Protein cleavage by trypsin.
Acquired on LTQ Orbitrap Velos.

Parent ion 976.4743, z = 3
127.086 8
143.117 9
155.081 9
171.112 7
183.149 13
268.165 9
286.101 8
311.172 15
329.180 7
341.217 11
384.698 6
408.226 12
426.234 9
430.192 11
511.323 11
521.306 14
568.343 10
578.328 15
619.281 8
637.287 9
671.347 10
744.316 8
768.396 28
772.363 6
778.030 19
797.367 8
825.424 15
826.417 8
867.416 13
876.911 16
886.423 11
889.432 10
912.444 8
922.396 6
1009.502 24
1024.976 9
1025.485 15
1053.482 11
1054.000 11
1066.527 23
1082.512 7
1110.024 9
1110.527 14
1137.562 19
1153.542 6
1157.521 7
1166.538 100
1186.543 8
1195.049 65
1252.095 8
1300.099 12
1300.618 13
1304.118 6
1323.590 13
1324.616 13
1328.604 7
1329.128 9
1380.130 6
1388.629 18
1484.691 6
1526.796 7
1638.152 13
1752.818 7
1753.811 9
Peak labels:
y(7)	671.347
y(8) +P	768.396
y(8)++	384.698
y(9) +G	825.424
y(10) +S	912.444
y(11) +P[+15.9949]	1025.485
y(12) +G	1082.512
y(13) +A	1153.542
y(19)	1752.818
y(19)++	876.911
y(23)++	1024.976
y(24)++ +G	1053.482
y(25)++ +P[+15.9949]	1110.024
y(26)++ +P[+15.9949]	1166.538
y(27)++ +G	1195.049
y(29)++ +PI	1300.099
y(30)++ +G	1328.604
b(2) +GL	171.112
b(4) +TG	329.180
b(5) +P	426.234
y(26)-H2O++	1157.521
y(27)-NH3++	1186.543
b(4)-H2O	311.172
b(5)-H2O	408.226
b(6)-H2O	521.306
b(7)-H2O	578.328
b(30)-H2O++	1304.118
a(2)	143.117
internal GP-CO	127.086
internal GP	155.081
internal GPI	268.165
internal P[+15.9949]GD	286.101
internal DKGE	430.192
y(25)++ isotope	1110.527
y(19) isotope	1753.811
Rank 1: GLTGPIGP[+15.9949]P[+15.9949]GPAGAP[+15.9949]GDKGEAGP[+15.9949]SGPP[+15.9949]GPTGAR
Confidence: 45%
Could also be: GLTGPIGP[+15.9949]P[+15.9949]GP[+15.9949]AGAP[+15.9949]GDKGEAGPSGPP[+15.9949]GPTGAR (prob. 25%)
The doubt is over which residue is modified.